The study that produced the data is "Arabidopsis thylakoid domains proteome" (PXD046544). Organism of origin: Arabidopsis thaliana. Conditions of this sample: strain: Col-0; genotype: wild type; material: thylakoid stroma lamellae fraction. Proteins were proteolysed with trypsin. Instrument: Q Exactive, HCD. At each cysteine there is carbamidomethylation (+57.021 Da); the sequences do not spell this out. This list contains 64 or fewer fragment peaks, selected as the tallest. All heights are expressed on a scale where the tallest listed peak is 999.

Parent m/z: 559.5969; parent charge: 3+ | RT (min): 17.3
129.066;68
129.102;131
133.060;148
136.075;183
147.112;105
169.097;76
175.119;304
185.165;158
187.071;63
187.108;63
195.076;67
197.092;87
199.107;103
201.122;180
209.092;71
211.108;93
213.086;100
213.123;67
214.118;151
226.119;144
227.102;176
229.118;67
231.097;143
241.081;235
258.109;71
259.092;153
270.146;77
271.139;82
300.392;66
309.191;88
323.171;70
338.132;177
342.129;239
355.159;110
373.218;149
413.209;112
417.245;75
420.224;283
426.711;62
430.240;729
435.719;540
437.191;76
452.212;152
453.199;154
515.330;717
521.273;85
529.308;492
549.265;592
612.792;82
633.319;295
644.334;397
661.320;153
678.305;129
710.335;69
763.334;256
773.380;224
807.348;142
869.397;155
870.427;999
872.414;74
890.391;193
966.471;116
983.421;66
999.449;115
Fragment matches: 175.119 [y1 +R], 373.218 [y3 +PT], 430.240 [y4 +G], 529.308 [y5 +V], 644.334 [y6 +D], 773.380 [y7 +E], 870.427 [y8 +P], 435.719 [y8++], 612.792 [y11++ +PQE], 661.320 [y12++ +P], 259.092 [b2 +EE], 453.199 [b4 +PP], 678.305 [b6 +PQ], 807.348 [b7 +E], 413.209 [y4-NH3], 426.711 [y8-H2O++], 241.081 [b2-H2O], 338.132 [b3-H2O], 231.097 [a2], 199.107 [internal PT], 209.092 [internal EP-H2O], 226.119 [internal PQ], 227.102 [internal EP], 258.109 [internal QE], 323.171 [internal PPQ], 342.129 [internal PED], 355.159 [internal PQE], 420.224 [internal PPPQ], 452.212 [internal PPQE], 549.265 [internal PPPQE]
Hits:
* EEPPPQEPEDVGPTR 99%
PTMs: none
Mass error: -0.0 ppm
Share of listed intensity explained: 63%
Cleavages seen: 11 of 14
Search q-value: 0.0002